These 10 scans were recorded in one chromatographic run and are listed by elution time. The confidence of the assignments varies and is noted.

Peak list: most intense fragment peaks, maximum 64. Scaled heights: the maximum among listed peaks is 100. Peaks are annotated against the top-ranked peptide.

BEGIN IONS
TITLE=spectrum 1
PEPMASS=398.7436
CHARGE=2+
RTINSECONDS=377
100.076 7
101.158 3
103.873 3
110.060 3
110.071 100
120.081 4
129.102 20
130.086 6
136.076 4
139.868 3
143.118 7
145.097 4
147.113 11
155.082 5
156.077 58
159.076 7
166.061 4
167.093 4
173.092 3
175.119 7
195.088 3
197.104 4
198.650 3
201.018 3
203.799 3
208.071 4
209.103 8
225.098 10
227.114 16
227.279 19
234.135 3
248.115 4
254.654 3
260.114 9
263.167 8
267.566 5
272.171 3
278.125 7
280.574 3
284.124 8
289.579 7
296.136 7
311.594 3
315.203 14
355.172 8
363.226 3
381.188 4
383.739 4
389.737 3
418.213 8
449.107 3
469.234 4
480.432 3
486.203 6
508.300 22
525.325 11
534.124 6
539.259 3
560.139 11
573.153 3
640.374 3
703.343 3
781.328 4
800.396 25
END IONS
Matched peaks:
m/z 159.076: b(2)
m/z 175.119: y(1)
m/z 254.654: y(4)-17^2
m/z 263.167: y(4)^2
m/z 272.171: y(2)
m/z 363.226: y(6)^2
m/z 389.737: prec-18^2
m/z 508.300: y(4)-17
Proposed peptide: ASLPRPR [0.70]

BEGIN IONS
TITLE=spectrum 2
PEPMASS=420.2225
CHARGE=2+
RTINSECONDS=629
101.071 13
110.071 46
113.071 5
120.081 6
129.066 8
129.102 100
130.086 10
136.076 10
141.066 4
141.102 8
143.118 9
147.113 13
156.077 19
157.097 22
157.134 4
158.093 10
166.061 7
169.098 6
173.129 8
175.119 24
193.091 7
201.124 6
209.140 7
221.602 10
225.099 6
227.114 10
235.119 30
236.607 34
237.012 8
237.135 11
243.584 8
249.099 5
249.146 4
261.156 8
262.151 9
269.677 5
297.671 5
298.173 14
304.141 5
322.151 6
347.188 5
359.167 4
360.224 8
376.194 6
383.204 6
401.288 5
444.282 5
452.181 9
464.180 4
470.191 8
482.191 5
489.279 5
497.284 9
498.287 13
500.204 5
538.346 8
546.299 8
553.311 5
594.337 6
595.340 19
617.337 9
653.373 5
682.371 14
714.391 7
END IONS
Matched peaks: none made
Proposed peptide: not identified

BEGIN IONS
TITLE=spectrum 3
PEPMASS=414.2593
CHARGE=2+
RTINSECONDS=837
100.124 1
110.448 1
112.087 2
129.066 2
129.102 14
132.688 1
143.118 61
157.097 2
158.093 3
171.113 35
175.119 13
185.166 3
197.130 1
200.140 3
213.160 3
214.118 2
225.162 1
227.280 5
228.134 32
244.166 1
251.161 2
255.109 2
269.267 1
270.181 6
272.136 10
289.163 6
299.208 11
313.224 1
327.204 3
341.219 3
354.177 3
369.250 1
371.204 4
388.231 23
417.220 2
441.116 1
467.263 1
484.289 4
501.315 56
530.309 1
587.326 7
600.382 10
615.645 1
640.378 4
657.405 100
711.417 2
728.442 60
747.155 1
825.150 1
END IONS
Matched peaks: none made
Proposed peptide: unknown

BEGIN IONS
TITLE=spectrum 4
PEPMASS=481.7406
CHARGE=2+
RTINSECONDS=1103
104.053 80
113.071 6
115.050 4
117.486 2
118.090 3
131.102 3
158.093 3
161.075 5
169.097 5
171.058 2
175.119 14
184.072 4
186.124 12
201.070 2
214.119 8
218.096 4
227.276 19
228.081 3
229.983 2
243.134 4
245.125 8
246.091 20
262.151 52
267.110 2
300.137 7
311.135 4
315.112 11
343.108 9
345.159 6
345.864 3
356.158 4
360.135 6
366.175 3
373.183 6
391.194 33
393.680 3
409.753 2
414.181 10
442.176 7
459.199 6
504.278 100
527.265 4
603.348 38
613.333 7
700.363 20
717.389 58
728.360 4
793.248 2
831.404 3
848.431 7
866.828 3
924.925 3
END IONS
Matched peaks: none made
Proposed peptide: unidentified

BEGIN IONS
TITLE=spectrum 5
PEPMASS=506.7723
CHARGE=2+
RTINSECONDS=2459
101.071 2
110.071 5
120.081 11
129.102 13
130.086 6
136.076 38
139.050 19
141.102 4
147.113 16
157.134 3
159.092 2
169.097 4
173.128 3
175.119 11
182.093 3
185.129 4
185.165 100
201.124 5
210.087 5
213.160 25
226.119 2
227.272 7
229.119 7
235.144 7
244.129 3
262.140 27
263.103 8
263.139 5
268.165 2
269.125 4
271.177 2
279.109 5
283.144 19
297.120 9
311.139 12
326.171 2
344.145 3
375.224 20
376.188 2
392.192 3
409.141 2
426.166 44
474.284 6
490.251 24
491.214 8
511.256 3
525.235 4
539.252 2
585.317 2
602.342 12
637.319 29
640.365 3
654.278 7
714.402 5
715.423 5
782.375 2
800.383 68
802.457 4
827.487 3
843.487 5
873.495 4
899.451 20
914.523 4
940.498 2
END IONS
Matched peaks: none made
Proposed peptide: none found

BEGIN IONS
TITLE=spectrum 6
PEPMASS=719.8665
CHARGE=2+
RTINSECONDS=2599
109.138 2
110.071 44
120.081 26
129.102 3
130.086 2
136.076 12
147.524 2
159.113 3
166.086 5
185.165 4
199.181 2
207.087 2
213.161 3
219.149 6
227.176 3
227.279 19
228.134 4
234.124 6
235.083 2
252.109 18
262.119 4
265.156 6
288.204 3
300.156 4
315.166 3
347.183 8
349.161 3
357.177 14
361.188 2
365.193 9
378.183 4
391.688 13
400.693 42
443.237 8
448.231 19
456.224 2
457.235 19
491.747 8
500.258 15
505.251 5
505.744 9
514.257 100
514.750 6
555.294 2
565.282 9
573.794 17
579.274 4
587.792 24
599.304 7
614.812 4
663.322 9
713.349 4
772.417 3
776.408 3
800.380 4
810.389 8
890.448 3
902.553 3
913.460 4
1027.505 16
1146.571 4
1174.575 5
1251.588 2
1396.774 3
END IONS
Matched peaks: none made
Proposed peptide: unassigned

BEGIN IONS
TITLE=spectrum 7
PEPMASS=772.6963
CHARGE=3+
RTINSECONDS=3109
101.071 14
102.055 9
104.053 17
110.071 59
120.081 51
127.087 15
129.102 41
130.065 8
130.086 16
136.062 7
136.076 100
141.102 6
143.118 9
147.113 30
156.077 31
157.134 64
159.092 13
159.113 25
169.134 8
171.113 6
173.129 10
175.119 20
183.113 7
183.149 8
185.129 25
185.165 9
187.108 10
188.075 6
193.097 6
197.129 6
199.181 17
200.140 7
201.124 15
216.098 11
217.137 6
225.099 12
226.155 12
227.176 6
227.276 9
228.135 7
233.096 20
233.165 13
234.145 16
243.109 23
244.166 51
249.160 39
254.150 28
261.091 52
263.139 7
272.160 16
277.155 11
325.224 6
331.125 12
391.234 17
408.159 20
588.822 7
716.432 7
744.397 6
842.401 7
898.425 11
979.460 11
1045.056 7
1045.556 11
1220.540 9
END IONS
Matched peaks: none made
Proposed peptide: no reliable match

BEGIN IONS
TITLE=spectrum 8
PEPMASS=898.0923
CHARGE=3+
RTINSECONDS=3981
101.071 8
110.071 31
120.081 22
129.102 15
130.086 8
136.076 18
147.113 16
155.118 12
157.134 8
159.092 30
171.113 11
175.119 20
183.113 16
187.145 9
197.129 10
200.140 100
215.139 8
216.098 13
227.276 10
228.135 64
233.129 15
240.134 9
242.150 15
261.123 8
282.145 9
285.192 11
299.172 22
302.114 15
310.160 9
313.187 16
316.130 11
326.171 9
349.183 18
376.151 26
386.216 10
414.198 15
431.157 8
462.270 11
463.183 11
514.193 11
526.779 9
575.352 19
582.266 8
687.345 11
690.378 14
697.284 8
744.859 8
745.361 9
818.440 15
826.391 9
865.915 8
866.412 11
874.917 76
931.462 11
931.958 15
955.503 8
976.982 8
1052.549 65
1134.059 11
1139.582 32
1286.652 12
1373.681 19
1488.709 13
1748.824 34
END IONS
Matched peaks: none made
Proposed peptide: unassigned

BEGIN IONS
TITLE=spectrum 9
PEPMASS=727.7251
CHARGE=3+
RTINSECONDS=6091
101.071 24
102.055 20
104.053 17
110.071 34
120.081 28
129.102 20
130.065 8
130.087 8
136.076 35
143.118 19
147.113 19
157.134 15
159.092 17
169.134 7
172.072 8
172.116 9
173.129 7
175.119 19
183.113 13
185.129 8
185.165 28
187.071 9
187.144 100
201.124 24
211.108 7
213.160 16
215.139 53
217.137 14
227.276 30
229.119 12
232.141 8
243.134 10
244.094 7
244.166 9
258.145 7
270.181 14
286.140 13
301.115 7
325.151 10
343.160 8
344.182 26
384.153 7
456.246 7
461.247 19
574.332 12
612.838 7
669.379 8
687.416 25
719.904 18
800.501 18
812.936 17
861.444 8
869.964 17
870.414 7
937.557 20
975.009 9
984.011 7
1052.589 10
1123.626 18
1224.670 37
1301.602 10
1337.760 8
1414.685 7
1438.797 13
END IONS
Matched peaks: none made
Proposed peptide: unknown

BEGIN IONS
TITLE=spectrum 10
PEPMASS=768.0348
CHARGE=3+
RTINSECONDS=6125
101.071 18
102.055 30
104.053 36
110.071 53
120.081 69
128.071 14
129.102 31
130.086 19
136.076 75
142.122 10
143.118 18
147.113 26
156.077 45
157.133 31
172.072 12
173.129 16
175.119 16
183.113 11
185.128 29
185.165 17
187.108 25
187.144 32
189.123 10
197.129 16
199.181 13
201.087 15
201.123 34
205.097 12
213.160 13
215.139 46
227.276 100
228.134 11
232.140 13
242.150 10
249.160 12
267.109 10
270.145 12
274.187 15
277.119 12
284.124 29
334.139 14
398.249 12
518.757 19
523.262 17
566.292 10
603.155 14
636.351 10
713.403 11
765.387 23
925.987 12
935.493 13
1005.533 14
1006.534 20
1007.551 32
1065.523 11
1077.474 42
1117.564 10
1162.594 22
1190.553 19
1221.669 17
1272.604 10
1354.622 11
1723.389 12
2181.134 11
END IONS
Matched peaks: none made
Proposed peptide: no reliable match

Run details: Proteolysis was carried out with trypsin. The technique used to fragment the peptides was HCD.